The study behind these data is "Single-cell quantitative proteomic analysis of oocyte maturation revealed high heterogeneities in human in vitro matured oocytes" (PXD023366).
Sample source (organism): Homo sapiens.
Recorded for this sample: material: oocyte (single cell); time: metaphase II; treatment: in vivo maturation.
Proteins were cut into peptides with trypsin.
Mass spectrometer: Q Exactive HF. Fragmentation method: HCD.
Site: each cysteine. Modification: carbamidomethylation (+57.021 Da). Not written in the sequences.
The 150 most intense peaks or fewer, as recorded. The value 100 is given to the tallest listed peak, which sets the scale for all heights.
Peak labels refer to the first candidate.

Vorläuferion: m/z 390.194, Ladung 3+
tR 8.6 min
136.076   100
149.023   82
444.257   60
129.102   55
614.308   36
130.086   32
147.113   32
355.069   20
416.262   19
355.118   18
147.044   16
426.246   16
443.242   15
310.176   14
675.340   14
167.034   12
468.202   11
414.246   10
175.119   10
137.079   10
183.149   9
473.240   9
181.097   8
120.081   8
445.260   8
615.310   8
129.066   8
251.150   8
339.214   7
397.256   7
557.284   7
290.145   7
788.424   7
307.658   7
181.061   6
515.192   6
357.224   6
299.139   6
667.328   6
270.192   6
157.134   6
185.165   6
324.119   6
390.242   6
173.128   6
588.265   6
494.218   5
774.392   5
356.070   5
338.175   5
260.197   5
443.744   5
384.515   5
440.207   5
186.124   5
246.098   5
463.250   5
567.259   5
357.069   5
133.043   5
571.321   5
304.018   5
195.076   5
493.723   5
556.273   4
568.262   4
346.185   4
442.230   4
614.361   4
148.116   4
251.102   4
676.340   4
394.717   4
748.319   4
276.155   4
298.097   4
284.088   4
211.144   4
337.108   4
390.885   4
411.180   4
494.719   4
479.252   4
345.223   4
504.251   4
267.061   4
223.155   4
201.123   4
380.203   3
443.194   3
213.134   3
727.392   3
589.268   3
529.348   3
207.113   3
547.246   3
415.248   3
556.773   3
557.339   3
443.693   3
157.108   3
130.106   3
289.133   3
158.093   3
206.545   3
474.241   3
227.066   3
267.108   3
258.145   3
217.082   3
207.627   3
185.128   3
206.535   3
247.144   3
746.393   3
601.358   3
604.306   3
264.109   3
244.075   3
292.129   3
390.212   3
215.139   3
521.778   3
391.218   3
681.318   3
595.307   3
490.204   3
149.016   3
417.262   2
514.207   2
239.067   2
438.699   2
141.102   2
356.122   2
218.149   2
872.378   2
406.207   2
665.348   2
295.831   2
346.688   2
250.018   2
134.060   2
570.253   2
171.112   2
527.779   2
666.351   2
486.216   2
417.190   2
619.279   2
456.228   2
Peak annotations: 147.113 is y1 +K, 276.155 is y2 +E, 604.306 is y5 +DRG, 675.340 is y6 +A, 338.175 is y6^2, 788.424 is y7 +L, 394.717 is y7^2, 443.242 is y8^2 +P, 295.831 is y8^3, 556.273 is y10^2 +Q[-17.0265]D, 284.088 is b3 +GQ[-17.0265]D, 129.102 is y1-H2O, 130.086 is y1-NH3, 258.145 is y2-H2O, 267.061 is b3-NH3, 547.246 is b6-H2O, 438.699 is b9-NH3^2, 384.515 is parent-NH3^3, 130.106 is y1-H2O M+1, 148.116 is y1 M+1, 443.744 is y8^2 M+1, 556.773 is y10^2 M+1, 676.340 is y6 M+1
Top candidate: GQ[-17.0265]DPLADRGEK, 70%; something unlisted, 30%